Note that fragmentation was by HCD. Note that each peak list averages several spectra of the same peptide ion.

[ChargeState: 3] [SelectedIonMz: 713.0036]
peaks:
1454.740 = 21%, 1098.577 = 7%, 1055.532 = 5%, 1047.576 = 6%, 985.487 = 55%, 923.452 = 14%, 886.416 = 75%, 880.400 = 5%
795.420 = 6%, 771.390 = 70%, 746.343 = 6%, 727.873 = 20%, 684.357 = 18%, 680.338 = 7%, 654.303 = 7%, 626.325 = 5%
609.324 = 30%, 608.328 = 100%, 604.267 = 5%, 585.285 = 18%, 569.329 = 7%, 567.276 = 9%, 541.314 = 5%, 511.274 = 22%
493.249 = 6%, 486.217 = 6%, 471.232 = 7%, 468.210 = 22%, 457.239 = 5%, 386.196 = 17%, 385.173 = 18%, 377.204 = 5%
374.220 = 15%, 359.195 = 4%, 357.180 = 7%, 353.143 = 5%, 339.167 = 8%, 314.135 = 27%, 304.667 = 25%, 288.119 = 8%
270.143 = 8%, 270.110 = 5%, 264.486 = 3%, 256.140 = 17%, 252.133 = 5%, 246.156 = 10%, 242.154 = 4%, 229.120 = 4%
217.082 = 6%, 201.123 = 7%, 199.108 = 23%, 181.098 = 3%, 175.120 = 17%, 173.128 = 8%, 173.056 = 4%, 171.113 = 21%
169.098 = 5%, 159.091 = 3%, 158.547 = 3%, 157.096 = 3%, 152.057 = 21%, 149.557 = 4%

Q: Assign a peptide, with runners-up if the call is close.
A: PTDATVSLS(ph)SLVDYPHQAR
Assignment confidence: 85%
Next best: PTDATVSLSS(ph)LVDYPHQAR 10%

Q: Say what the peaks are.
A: 175.120 (y1), 246.156 (y2), 374.220 (y3), 511.274 (y4), 256.140 (y4^2), 608.328 (y5), 304.667 (y5^2), 771.390 (y6), 386.196 (y6^2), 886.416 (y7), 985.487 (y8), 493.249 (y8^2), 1098.577 (y9), 199.108 (b2), 314.135 (b3), 385.173 (b4), 486.217 (b5), 585.285 (b6), 684.357 (y12-H3PO4^2), 1454.740 (y13-H3PO4), 727.873 (y13-H3PO4^2), 181.098 (b2-H2O), 468.210 (b5-H2O), 567.276 (b6-H2O), 654.303 (b7-H2O), 171.113 (a2), 357.180 (a4), 680.338 (p-H3PO4^3), 173.128 (TV-CO internal), 201.123 (TV internal), 217.082 (TD internal), 270.110 (TDA-H2O internal), 288.119 (TDA internal), 359.195 (ATVS internal), 609.324 (y5 13C)